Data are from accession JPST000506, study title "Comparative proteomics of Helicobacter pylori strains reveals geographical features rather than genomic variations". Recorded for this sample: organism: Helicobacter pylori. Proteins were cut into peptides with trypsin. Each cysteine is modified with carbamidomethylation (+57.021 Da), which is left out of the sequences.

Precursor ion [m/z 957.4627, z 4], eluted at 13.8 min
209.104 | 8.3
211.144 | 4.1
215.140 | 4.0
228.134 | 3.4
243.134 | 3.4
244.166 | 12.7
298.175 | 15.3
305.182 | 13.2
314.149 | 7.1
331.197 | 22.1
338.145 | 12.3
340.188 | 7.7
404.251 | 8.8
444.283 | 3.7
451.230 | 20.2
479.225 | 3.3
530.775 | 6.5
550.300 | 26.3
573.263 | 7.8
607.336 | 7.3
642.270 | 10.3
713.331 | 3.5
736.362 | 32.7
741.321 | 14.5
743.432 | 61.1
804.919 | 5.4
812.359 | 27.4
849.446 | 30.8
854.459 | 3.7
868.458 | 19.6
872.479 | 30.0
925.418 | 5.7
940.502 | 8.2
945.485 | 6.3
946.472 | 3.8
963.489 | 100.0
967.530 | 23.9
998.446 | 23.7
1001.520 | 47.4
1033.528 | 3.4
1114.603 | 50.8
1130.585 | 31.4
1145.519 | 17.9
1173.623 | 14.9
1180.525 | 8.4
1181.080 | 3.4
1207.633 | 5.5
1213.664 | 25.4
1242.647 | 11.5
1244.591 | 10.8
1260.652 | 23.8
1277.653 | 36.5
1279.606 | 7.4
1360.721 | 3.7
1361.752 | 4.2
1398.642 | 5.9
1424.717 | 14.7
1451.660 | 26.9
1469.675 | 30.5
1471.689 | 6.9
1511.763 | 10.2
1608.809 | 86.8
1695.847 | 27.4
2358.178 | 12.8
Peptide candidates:
1. SINYYHFN(deam)GSLTAPPCTEGVAWFVIEEPLEVSAK - fairly high
Elemental formula: C176H256N40O54S; Intensity explained: 30%; Cleavages seen: 11 of 33; Neutral mass: 3825.822 Da; Residues whose order the peaks leave open: S1-F7, N8-T12, P14-W22, P28-E30, S32-K34
Identified fragments: 228.134 int(GVA) | 305.182 y3 | 340.188 int(EPL) | 404.251 y4 | 607.336 y11^2 | 743.432 y7 | 854.459 y8-H2O | 872.479 y8 | 925.418 b7 | 1001.520 y9 | 1114.603 y10 | 1213.664 y11 | 1360.721 y12 | 1398.642 b12 | 1451.660 b13-H2O | 1469.675 b13 | 2358.178 y21